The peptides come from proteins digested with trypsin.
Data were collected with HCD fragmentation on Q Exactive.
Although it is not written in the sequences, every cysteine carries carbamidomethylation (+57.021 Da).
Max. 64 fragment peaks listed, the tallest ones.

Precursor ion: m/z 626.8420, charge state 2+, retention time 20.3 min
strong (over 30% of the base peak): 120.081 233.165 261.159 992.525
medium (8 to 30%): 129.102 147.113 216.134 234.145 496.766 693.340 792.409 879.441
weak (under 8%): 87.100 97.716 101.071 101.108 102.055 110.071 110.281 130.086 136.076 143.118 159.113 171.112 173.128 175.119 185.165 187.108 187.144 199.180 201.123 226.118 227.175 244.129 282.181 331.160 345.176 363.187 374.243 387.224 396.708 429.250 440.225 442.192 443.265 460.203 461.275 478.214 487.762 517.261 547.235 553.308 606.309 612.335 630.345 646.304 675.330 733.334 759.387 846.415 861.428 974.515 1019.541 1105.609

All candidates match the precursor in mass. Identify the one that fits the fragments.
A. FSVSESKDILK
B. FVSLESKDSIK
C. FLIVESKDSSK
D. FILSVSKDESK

Option D: FILSVSKDESK.

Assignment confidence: confident, 99%
Fragment assignments:
147.113: y1
234.145: y2
363.187: y3
478.214: y4
606.309: y5
693.340: y6
792.409: y7
396.708: y7^2+
879.441: y8
440.225: y8^2+
992.525: y9
496.766: y9^2+
1105.609: y10
553.308: y10^2+
261.159: b2
374.243: b3
461.275: b4
1019.541: b9
129.102: y1-18
130.086: y1-17
216.134: y2-18
345.176: y3-18
460.203: y4-18
675.330: y6-18
861.428: y8-18
974.515: y9-18
487.762: y9-18^2+
443.265: b4-18
233.165: a2
159.113: internal SV-28
173.128: internal LS-28
187.108: internal SV
199.180: internal IL-28
201.123: internal LS
227.175: internal IL
244.129: internal KD
331.160: internal SKD
387.224: internal LSVS
101.108: Imm-K
102.055: Imm-E
120.081: Imm-F